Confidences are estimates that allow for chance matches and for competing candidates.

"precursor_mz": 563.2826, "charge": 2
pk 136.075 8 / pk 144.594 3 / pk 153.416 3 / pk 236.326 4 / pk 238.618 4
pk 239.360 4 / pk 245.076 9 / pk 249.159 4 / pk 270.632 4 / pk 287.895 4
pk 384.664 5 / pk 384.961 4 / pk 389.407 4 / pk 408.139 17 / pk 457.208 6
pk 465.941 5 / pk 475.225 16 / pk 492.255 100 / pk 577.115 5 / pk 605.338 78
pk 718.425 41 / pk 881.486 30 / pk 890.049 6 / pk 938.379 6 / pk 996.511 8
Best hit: EDYILPGYR 0.99
Mods: none
Elemental formula: C52H76N12O16
Calculated monoisotopic mass: 1124.5502 Da
Share of listed intensity explained: 81%
Bonds covered: 5 of 8
Source protein: Pyruvate dehydrogenase E1 component subunit alpha (pdhA, P60089)
Protein positions: 97-105
Residues whose order the peaks leave open: P6-R9
Explained peaks:
imm. Y 136.075
b2 245.076
b3 408.139
y4-NH3 475.225
y4 492.255
y5 605.338
y6 718.425
y7 881.486
y8 996.511

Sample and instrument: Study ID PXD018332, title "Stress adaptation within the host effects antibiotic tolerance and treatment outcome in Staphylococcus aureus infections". The origin of the sample is Staphylococcus aureus. The study asks how host-mediated stress (acidic pH, neutrophils, murine abscesses) and antibiotic treatment promote antibiotic-tolerant persisters in Staphylococcus aureus. Proteomics of insoluble protein fractions was used to link protein aggregation with dormancy and regrowth. Recorded for this sample: extract: insoluble protein fraction, trypsin digest. Enzyme used for proteolysis: trypsin. Instrument for these spectra: Q Exactive.